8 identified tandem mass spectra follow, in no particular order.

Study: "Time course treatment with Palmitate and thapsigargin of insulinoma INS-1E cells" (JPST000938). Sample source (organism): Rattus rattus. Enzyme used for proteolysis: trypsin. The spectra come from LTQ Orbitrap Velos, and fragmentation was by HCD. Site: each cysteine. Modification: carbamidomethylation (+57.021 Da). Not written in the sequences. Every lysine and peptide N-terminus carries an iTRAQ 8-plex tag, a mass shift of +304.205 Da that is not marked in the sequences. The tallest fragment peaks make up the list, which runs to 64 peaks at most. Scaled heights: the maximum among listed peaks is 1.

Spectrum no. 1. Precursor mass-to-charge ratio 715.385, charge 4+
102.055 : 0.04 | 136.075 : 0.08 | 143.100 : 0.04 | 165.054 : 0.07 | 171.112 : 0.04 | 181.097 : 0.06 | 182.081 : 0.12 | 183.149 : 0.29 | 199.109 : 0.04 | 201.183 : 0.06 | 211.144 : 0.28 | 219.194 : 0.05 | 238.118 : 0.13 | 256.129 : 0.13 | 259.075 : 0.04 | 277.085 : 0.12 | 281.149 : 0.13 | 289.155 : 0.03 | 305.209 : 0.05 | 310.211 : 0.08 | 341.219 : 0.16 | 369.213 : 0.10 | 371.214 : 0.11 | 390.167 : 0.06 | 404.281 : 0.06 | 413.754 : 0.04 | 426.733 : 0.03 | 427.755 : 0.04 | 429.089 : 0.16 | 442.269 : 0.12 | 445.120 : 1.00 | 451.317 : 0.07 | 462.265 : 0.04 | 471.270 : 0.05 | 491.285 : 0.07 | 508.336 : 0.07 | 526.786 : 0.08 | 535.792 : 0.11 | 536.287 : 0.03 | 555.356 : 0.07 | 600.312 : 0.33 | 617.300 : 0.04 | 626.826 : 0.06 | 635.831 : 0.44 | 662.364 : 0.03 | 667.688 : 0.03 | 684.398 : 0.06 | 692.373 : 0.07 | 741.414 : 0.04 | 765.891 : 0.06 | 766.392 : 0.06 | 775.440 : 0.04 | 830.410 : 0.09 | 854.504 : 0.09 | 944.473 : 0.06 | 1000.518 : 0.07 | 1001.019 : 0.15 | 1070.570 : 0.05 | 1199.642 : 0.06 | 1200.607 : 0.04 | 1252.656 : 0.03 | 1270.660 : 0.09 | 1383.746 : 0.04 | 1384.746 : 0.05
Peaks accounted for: 182.08: y1 | 281.15: y2 | 491.29: y4 | 442.27: b1 | 555.36: b2 | 684.40: b3 | 741.41: b4 | 371.21: b4++ | 854.50: b5 | 427.76: b5++ | 471.27: b6++ | 1070.57: b7 | 535.79: b7++ | 600.31: b8++ | 1270.66: b9 | 635.83: b9++ | 1383.75: b10 | 692.37: b10++ | 765.89: b11++ | 830.41: b12++ | 1000.52: b15++ | 462.27: b6-H2O++ | 526.79: b7-H2O++ | 1252.66: b9-H2O | 626.83: b9-H2O++ | 171.11: int(GL) | 181.10: int(PT-H2O) | 183.15: int(LP-CO) | 199.11: int(PT) | 211.14: int(LP) | 238.12: int(PTG-H2O) | 256.13: int(PTG) | 259.08: int(M[+15.9949]E-H2O) | 277.09: int(M[+15.9949]E) | 310.21: int(PIV) | 341.22: int(LNL) | 369.21: int(LPTG) | 390.17: int(IM[+15.9949]E) | 102.06: imm. E | 136.08: imm. Y | 305.21: whole tag | 536.29: b7++ isotope | 766.39: b11++ isotope | 1001.02: b15++ isotope | 1384.75: b10 isotope
Candidates:
1) HLEGLSEEAIM[+15.9949]ELNLPTGIPIVY: 99%

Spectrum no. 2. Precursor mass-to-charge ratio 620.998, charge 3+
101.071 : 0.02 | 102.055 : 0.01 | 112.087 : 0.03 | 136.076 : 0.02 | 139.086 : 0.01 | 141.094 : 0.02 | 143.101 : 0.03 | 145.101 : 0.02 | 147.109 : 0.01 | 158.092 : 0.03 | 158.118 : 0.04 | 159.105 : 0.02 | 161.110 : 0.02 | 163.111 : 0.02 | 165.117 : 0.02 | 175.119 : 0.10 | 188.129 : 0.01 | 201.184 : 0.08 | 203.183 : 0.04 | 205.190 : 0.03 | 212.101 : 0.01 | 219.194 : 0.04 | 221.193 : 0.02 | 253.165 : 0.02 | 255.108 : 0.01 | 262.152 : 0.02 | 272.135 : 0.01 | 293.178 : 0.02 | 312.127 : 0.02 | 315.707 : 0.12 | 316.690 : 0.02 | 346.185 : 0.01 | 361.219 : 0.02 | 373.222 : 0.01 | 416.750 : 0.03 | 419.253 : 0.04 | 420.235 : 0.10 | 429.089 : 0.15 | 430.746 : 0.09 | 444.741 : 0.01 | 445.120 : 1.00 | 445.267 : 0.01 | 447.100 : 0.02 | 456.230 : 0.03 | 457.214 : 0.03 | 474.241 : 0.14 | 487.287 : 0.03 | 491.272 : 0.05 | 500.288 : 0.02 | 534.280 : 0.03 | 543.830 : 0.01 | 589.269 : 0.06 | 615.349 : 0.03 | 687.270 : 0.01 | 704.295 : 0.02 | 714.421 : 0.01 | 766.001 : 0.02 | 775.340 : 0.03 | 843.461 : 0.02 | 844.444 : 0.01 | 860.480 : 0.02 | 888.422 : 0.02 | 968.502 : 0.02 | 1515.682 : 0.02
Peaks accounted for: 175.12: y1 | 346.19: y3 | 474.24: y4 | 589.27: y5 | 704.30: y6 | 775.34: y7 | 888.42: y8 | 419.25: b1 | 316.69: b3++ | 860.48: b5 | 430.75: b5++ | 487.29: b6++ | 543.83: b7++ | 158.09: y1-NH3 | 272.14: y2-NH3 | 456.23: y4-H2O | 457.21: y4-NH3 | 687.27: y6-NH3 | 615.35: b3-NH3 | 714.42: b4-NH3 | 843.46: b5-NH3 | 101.07: imm. Q | 102.06: imm. E | 112.09: imm. R-NH3
Candidates:
1) NGRVEIIAN[+0.9840]DQGNR: 99%

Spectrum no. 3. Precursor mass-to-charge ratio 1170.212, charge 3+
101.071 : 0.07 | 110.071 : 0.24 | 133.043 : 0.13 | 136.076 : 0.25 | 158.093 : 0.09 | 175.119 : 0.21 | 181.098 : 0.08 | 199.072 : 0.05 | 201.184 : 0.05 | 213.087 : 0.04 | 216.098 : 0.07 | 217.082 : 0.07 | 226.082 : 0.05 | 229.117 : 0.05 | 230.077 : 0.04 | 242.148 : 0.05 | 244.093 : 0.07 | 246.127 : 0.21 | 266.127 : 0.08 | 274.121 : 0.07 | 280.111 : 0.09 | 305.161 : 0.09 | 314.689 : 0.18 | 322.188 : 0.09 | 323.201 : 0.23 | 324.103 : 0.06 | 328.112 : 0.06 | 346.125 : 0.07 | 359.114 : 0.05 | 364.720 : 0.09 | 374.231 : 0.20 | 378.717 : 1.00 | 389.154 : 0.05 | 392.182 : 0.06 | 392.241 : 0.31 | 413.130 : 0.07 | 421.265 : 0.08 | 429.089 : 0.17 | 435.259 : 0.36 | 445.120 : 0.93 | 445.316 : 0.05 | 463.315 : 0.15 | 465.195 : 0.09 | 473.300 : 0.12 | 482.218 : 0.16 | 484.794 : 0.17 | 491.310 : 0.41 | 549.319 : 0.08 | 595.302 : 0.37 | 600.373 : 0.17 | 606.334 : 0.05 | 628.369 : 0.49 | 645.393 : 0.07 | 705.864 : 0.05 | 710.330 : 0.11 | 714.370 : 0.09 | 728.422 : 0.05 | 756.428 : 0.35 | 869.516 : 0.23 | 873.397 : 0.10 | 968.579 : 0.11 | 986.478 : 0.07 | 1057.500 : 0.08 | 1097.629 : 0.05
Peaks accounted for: 175.12: y1 | 322.19: y2 | 482.22: y3 | 595.30: y4 | 710.33: y5 | 873.40: y6 | 986.48: y7 | 1057.50: y8 | 392.24: b1 | 491.31: b2 | 628.37: b3 | 314.69: b3++ | 756.43: b4 | 378.72: b4++ | 869.52: b5 | 435.26: b5++ | 968.58: b6 | 484.79: b6++ | 1097.63: b7 | 549.32: b7++ | 606.33: b8++ | 714.37: b10++ | 158.09: y1-NH3 | 305.16: y2-NH3 | 465.20: y3-NH3 | 473.30: b2-H2O | 705.86: b10-NH3++ | 463.32: a2 | 600.37: a3 | 199.07: int(TD-H2O) | 216.10: int(NT) | 217.08: int(TD) | 226.08: int(EN-H2O) | 229.12: int(VE) | 230.08: int(DN) | 242.15: int(QL) | 244.09: int(EN) | 246.13: int(CI-CO) | 266.13: int(HQ) | 274.12: int(CI) | 324.10: int(YC) | 328.11: int(TDE-H2O) | 346.13: int(TDE) | 359.11: int(DNE) | 389.15: int(CID) | 392.18: int(LYD) | 101.07: imm. Q | 110.07: imm. H | 133.04: imm. C(cam) | 136.08: imm. Y
Candidates:
1) SVHQLVENTDETYCIDNEALYDICFR: 99%

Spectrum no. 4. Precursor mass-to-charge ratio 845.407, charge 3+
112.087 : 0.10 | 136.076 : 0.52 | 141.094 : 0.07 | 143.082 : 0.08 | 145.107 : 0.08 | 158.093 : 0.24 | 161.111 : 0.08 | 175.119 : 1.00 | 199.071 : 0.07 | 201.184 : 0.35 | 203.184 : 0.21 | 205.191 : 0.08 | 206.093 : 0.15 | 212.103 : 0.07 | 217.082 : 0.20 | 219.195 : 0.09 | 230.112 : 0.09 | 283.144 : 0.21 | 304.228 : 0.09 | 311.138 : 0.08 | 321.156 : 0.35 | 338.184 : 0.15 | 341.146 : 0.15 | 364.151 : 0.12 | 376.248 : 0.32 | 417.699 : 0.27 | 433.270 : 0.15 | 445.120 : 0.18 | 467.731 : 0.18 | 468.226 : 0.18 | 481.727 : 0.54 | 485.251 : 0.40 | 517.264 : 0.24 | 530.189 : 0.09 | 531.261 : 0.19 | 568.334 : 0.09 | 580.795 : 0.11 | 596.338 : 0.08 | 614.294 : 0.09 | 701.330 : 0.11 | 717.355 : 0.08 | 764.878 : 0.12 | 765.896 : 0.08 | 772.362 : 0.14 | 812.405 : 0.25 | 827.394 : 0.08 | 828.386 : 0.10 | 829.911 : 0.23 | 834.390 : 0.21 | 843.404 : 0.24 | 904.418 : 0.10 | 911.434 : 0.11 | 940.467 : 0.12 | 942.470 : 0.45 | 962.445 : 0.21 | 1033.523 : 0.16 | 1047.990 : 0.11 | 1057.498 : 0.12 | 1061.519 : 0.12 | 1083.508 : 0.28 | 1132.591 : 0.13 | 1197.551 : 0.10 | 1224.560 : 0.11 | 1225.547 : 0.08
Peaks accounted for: 175.12: y1 | 338.18: y2 | 485.25: y3 | 614.29: y4 | 701.33: y5 | 772.36: y6 | 843.40: y7 | 942.47: y8 | 1057.50: y9 | 376.25: b1 | 433.27: b2 | 596.34: b3 | 834.39: b5 | 962.45: b6 | 1061.52: b7 | 158.09: y1-NH3 | 321.16: y2-NH3 | 468.23: y3-NH3 | 1197.55: y11-CH4SO | 568.33: a3 | 1033.52: a7 | 143.08: int(AA) | 199.07: int(SE-H2O) | 212.10: int(AAS-H2O) | 217.08: int(SE) | 230.11: int(AAS) | 283.14: int(FY-CO) | 311.14: int(FY) | 364.15: int(SEF) | 530.19: int(YTD[+21.9819]Q) | 112.09: imm. R-NH3 | 136.08: imm. Y
Candidates:
1) AGYTDQVVIGM[+15.9949]DVAASEFYR plus a sodium ion in place of a proton (+21.982 Da), site not determined: 90%

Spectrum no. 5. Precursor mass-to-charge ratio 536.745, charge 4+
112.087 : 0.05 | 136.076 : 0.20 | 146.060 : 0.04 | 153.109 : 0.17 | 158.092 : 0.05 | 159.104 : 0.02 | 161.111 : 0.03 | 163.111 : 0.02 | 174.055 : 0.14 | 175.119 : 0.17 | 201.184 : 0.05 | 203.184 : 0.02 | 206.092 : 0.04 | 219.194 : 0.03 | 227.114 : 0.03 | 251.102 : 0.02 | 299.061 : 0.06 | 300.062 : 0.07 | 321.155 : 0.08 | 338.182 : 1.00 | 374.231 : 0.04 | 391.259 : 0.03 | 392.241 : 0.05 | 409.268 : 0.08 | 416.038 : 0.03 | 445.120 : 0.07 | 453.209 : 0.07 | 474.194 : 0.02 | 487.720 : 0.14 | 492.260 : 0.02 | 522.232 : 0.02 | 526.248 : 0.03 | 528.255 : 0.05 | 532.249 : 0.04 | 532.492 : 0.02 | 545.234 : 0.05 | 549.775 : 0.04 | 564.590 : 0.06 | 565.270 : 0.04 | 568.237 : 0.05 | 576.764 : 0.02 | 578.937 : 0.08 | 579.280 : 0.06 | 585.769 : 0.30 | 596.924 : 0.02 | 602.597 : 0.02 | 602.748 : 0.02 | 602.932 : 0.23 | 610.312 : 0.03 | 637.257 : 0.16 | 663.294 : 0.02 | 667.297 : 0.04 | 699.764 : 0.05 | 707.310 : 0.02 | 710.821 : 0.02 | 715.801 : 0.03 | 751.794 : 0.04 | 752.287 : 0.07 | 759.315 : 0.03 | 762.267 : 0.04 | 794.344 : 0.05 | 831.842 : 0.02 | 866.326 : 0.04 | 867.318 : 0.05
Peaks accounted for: 175.12: y1 | 338.18: y2 | 453.21: y3 | 568.24: y4 | 487.72: y7++ | 545.23: y8++ | 602.75: y9++ | 392.24: b1 | 610.31: b2 | 528.26: b6++ | 585.77: b7++ | 667.30: b8++ | 710.82: b9++ | 526.25: b10+++ | 564.59: b11+++ | 602.93: b12+++ | 158.09: y1-NH3 | 321.16: y2-NH3 | 707.31: y5-NH3 | 794.34: y6-NH3 | 715.80: y11-NH3++ | 759.32: y12-NH3++ | 576.76: b7-H2O++ | 532.49: precursor-NH3++++ | 251.10: int(YS) | 474.19: int(SRDD) | 522.23: int(DYSR) | 112.09: imm. R-NH3 | 136.08: imm. Y
Candidates:
1) SW[+31.9898]SSRDDYSRDDYR: 90%

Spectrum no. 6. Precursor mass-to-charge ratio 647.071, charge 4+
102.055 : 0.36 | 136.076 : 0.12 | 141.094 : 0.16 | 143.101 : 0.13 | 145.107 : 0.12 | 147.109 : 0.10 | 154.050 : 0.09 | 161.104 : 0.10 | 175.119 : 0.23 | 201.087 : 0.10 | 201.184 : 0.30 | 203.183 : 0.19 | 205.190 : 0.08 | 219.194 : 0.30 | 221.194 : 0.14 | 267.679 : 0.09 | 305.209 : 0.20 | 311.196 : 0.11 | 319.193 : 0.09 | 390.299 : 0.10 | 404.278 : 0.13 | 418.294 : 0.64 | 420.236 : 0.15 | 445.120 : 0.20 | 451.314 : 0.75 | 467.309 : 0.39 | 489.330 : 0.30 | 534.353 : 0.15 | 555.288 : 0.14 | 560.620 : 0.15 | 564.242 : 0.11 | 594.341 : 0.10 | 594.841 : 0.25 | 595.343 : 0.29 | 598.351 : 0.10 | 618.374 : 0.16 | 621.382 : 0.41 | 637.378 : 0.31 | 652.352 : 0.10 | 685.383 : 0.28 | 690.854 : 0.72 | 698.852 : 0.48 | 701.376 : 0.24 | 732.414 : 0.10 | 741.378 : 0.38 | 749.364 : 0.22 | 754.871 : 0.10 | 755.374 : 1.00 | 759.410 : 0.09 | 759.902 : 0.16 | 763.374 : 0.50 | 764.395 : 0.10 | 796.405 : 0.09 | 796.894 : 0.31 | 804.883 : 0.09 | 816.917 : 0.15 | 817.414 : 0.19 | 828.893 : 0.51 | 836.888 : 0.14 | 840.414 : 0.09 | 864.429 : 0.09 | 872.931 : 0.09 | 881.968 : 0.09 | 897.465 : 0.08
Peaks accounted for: 451.31: y1 | 701.38: y3 | 418.29: b1 | 489.33: b2 | 618.37: b3 | 690.85: b9++ | 755.37: b10++ | 828.89: b11++ | 390.30: a1 | 564.24: int(ERYD) | 102.06: imm. E | 136.08: imm. Y | 305.21: whole tag
Candidates:
1) LAEQAERYDEM[+15.9949]VESM[+31.9898]K: 90%

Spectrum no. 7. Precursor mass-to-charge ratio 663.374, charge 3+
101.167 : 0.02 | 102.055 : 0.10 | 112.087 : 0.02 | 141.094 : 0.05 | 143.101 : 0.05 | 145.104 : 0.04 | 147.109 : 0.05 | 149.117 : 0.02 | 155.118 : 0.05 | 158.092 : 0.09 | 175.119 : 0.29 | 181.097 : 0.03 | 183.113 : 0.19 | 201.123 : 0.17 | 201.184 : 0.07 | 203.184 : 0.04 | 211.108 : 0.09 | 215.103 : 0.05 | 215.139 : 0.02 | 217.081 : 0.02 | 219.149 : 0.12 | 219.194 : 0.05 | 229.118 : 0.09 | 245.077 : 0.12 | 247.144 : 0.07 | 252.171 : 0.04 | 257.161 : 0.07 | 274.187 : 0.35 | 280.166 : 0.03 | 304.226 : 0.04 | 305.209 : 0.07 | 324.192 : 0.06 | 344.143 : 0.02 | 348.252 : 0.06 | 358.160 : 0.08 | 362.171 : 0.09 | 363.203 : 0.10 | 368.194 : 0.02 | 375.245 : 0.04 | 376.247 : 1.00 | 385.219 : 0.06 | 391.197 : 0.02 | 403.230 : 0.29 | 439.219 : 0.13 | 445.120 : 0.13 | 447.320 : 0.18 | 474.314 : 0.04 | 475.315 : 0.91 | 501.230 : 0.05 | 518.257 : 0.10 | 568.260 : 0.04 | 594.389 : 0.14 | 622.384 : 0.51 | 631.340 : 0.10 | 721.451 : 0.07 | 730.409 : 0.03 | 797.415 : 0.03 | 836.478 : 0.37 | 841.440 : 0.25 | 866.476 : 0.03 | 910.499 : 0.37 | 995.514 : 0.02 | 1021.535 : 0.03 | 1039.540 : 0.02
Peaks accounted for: 175.12: y1 | 274.19: y2 | 403.23: y3 | 518.26: y4 | 631.34: y5 | 730.41: y6 | 910.50: y8 | 1039.54: y9 | 376.25: b1 | 475.32: b2 | 622.38: b3 | 721.45: b4 | 836.48: b5 | 158.09: y1-NH3 | 257.16: y2-NH3 | 385.22: y3-H2O | 501.23: y4-NH3 | 1021.54: y9-H2O | 348.25: a1 | 447.32: a2 | 594.39: a3 | 155.12: int(T[-18.0106]V-CO) | 181.10: int(PT[-18.0106]) | 183.11: int(T[-18.0106]V) | 201.12: int(DL-CO) | 215.10: int(VD) | 217.08: int(DE-CO) | 219.15: int(VF-CO) | 229.12: int(DL) | 245.08: int(DE) | 247.14: int(VF) | 280.17: int(PT[-18.0106]V) | 344.14: int(DEV) | 358.16: int(DLE) | 362.17: int(FVD) | 102.06: imm. E | 112.09: imm. R-NH3 | 305.21: whole tag
Candidates:
1) AVFVDLEPT[-18.0106]VIDEVR: 85%

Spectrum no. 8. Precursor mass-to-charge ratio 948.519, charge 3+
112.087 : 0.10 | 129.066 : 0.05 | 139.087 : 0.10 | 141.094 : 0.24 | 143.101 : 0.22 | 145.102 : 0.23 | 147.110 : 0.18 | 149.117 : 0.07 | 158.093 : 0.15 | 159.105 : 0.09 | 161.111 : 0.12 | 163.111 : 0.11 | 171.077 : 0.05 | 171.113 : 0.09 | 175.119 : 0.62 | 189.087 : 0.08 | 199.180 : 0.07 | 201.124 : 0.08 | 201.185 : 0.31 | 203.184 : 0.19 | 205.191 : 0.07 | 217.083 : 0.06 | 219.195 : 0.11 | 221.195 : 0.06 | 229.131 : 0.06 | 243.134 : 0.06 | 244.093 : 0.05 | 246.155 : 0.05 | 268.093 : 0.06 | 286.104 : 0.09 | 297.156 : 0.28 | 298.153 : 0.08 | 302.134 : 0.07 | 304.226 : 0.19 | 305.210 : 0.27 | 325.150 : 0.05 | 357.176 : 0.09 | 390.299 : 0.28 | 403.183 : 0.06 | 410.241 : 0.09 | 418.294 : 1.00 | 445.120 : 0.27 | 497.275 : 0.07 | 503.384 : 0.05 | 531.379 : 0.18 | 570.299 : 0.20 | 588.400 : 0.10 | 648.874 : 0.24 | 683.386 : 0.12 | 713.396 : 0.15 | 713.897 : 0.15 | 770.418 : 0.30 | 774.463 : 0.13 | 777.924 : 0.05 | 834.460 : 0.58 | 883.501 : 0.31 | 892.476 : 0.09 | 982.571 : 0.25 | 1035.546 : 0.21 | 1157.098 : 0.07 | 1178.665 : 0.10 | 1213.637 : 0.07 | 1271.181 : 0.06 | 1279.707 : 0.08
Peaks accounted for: 175.12: y1 | 246.16: y2 | 570.30: y6 | 683.39: y7 | 770.42: y8 | 883.50: y9 | 982.57: y10 | 648.87: y13++ | 713.40: y14++ | 777.92: y15++ | 834.46: y16++ | 1035.55: y20++ | 1157.10: y23++ | 1213.64: y24++ | 418.29: b1 | 531.38: b2 | 588.40: b3 | 774.46: b5 | 158.09: y1-NH3 | 229.13: y2-NH3 | 1178.67: y12-NH3 | 1279.71: y13-NH3 | 390.30: a1 | 503.38: a2 | 129.07: int(GA) | 171.08: int(TS-H2O) | 171.11: int(LG) | 189.09: int(TS) | 201.12: int(LS) | 217.08: int(DT) | 243.13: int(LE) | 244.09: int(GAD) | 302.13: int(SVD) | 325.15: int(IGD[-18.0106]G) | 357.18: int(LGAD) | 403.18: int(DTSV) | 112.09: imm. R-NH3 | 305.21: whole tag | 713.90: y14++ isotope
Candidates:
1) ILGADTSVDLEETGRVLSIGD[-18.0106]GIAR: 85%